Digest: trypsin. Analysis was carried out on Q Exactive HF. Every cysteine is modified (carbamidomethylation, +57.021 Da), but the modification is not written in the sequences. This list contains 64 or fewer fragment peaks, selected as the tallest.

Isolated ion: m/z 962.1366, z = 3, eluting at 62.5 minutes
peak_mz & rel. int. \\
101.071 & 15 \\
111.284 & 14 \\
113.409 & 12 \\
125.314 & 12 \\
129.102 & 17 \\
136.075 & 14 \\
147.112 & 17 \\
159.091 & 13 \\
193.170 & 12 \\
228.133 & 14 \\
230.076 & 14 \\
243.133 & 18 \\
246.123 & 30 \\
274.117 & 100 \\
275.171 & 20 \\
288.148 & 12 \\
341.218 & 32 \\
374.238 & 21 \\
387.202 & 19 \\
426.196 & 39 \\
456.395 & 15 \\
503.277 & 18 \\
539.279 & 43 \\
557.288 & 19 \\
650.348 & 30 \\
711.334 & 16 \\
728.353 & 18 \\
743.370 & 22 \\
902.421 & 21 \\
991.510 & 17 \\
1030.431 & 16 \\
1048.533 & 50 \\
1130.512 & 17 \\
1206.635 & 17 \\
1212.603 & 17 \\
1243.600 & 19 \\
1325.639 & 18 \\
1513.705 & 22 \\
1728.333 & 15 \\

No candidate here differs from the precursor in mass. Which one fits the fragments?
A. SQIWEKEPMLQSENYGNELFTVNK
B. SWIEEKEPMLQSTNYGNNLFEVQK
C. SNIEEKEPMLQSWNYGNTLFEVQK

SWIEEKEPMLQSTNYGNNLFEVQK, listed as B.

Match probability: 0.99
Labelled peaks:
101.071 Imm-Q
129.102 y1-H2O
136.075 Imm-Y
147.112 y1
159.091 Imm-W
228.133 internal-NL
243.133 internal-IE
246.123 a2
274.117 b2
275.171 y2
374.238 y3
387.202 b3
503.277 y4
650.348 y5
902.421 b7
991.510 y8
1048.533 y9
1130.512 b9
1243.600 b10
1325.639 y11
1513.705 y13